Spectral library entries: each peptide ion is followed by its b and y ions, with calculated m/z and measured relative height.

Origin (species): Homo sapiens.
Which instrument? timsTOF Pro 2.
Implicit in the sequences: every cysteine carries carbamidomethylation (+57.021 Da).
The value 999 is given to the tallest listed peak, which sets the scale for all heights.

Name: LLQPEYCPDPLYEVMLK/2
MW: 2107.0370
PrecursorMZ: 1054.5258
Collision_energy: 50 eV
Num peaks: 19
227.175 435 b2
260.197 269 y2
355.234 203 b3
391.237 476 y3
452.287 343 b4
490.306 335 y4
581.329 505 b5
619.348 269 y5
744.393 535 b6
782.412 236 y6
895.496 317 y7
904.423 321 b7
992.549 999 y8
1107.575 129 y9
1204.628 214 y10
1213.556 254 b10
1326.640 265 b11
1364.659 217 y11
1527.722 284 y12

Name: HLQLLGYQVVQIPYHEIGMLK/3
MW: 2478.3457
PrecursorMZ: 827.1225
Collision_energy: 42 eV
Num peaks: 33
260.197 480 y2
379.209 759 b3
413.235 656 b7^2
414.226 553 y7^2
448.259 407 y4
477.264 475 b8^2
492.293 504 b4
526.798 833 b9^2
544.284 999 y9^2
561.343 759 y5
576.332 593 b10^2
605.377 783 b5
640.362 838 b11^2
662.398 392 b6
690.385 411 y6
696.904 475 b12^2
825.462 759 b7
826.962 299 b14^2
827.444 779 y7
827.953 598 y14^2
953.520 685 b8
990.508 411 y8
1051.079 470 y18^2
1052.589 788 b9
1087.560 798 y9
1110.585 328 b19^2
1151.657 367 b10
1171.651 201 y20^2
1200.645 166 y10
1279.716 127 b11
1328.703 460 y11
1427.771 353 y12
1526.840 323 y13

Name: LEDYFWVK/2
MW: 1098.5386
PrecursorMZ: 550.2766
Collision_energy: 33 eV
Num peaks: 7
358.161 668 b3
432.261 999 y3
579.329 563 y4
668.293 647 b5
742.392 556 y5
857.419 612 y6
986.462 239 y7

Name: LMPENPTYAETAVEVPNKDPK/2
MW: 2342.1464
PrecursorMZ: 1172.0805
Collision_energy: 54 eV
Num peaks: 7
244.166 508 y2
342.185 364 b3
585.270 468 b5
698.383 803 y6
797.452 554 y7
926.494 999 y8
1017.471 375 b9

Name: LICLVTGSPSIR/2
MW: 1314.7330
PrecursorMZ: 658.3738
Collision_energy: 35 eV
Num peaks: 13
387.206 596 b3
472.288 251 y4
500.290 192 b4
559.320 204 y5
599.359 134 b5
616.341 443 y6
700.406 103 b6
717.389 999 y7
816.457 439 y8
844.460 89 b8
929.541 485 y9
1089.572 321 y10
1202.656 82 y11

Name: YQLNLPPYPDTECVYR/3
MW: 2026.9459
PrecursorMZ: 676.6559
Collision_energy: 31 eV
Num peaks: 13
338.182 577 y2
405.213 730 b3
437.251 628 y3
519.256 929 b4
520.229 557 y8^2
597.281 544 y4
632.340 999 b5
698.814 307 y11^2
729.393 455 b6
827.372 519 y6
942.399 749 y7
1039.451 538 y8
1299.567 147 y10

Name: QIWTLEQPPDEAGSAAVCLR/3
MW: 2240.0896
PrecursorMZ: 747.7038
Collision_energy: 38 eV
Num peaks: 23
428.229 486 b3
448.234 368 y3
529.277 238 b4
547.302 272 y4
618.339 476 y5
623.298 161 y12^2
642.361 223 b5
671.825 999 y13^2
689.376 247 y6
771.404 427 b6
776.408 303 y7
833.430 461 y8
899.462 229 b7
904.467 74 y9
996.515 213 b8
1000.481 158 y18^2
1033.510 350 y10
1093.568 139 b9
1148.536 77 y11
1208.595 142 b10
1245.589 315 y12
1337.637 155 b11
1342.642 368 y13